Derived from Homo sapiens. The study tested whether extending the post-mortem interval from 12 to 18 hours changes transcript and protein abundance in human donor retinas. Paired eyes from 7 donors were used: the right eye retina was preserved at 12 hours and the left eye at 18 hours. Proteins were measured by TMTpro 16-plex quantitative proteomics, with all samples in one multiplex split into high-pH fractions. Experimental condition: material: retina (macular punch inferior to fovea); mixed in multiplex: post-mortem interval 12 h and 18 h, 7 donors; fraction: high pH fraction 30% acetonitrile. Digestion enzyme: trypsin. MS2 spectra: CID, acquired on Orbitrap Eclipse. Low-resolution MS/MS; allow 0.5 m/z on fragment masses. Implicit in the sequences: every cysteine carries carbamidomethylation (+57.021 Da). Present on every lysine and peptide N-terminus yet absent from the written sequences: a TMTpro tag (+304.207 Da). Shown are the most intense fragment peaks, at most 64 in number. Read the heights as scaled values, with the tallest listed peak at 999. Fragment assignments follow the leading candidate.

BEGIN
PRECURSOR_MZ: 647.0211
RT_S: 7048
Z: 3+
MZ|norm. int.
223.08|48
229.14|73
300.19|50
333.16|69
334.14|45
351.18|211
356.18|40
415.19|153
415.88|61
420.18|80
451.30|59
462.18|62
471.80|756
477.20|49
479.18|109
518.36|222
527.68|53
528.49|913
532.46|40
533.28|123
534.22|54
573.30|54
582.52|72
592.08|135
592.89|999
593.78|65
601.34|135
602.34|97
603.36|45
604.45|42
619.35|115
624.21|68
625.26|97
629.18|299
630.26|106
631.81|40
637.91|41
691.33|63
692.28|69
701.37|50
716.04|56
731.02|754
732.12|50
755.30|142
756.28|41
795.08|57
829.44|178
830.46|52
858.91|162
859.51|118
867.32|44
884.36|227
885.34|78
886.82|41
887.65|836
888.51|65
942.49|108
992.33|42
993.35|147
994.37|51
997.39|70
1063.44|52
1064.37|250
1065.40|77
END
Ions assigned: 223.08 [y2] | 351.18 [y3] | 479.18 [y4] | 755.30 [y6] | 884.36 [y7] | 997.39 [y8] | 420.18 [b1] | 533.28 [b2] | 701.37 [b4] | 829.44 [b5] | 415.19 [b5 2+] | 942.49 [b6] | 471.80 [b6 2+] | 528.49 [b7 2+] | 592.89 [b8 2+] | 731.02 [b10 2+] | 795.08 [b11 2+] | 858.91 [b12 2+] | 887.65 [b13 2+] | 462.18 [y4-NH3] | 624.21 [y5-H2O] | 625.26 [y5-NH3] | 867.32 [y7-NH3] | 534.22 [b2 iso1] | 756.28 [y6 iso1] | 830.46 [b5 iso1] | 885.34 [y7 iso1]
Proposed peptide: DLPAQLLELYQQGF
Estimated probability: 90%
Mods: only the fixed ones; Molecular formula: C84[13C]7H140N18[15N]2O26; Mass error: -0.4 ppm; Share of listed intensity explained: 68%; Bond coverage: 11 of 13; Protein: Raftlin (RFTN1, Q14699); Protein's organism: Homo sapiens; Observed mass: 1938.041 Da; Termini: one end was not made by the enzyme